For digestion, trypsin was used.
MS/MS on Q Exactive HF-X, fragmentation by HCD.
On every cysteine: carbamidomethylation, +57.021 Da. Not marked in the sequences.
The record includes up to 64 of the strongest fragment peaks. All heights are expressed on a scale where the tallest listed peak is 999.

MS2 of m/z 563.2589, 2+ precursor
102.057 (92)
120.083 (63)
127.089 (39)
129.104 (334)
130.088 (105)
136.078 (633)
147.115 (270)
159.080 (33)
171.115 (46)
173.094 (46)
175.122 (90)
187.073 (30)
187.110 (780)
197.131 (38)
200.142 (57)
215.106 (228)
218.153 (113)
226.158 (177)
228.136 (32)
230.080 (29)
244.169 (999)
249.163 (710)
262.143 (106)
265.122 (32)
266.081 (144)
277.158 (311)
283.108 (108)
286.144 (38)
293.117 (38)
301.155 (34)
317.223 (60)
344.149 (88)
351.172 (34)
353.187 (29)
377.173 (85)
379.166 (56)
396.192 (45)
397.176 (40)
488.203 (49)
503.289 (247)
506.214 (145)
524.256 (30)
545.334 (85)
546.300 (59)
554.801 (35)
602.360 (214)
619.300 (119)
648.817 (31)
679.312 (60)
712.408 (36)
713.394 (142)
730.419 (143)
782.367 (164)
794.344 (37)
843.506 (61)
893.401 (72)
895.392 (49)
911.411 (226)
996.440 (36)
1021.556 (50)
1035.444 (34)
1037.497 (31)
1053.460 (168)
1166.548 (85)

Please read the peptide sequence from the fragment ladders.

The precursor is at m/z 563.2589, its charge is 2+, and its neutral mass is 1124.503 Da.

From a start of water plus a proton (19.018), the y ions read from the C-terminal end:
y1 147.115: +128.097 = K
y2 262.143: +115.028 = D
y3 377.173: +115.030 = D
y4 506.214: +129.041 = E
y5 619.300: +113.086 = L/I
y6 782.367: +163.067 = Y
y7 911.411: +129.044 = E
Spacing between the final y ion and MH+: 214.10 = a gap that fits D + V (order open)

Reading the b ions from the N-terminus, with a proton (1.007) as the start:
b2 215.106: +214.099 = a gap that fits D + V (order open)
b3 344.149: +129.043 = E

Partial sequence: <214.099>EYLEDDK. Read L as L or I.

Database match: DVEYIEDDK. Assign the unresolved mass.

214.099: DV, 214.095 by calculation
Calculated mass 1124.487 Da; observed 1124.503 Da.

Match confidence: very strong, 99%
Ions assigned: {"Imm-E": 102.057, "y1-H2O+": 129.104, "y1-NH3+": 130.088, "Imm-Y": 136.078, "y1+": 147.115, "a2+": 187.110, "b2+": 215.106, "y2+": 262.143, "b3+": 344.149, "y3+": 377.173, "y4-H2O+": 488.203, "y4+": 506.214, "y5+": 619.300, "y6+": 782.367, "y7-H2O+": 893.401, "y7+": 911.411}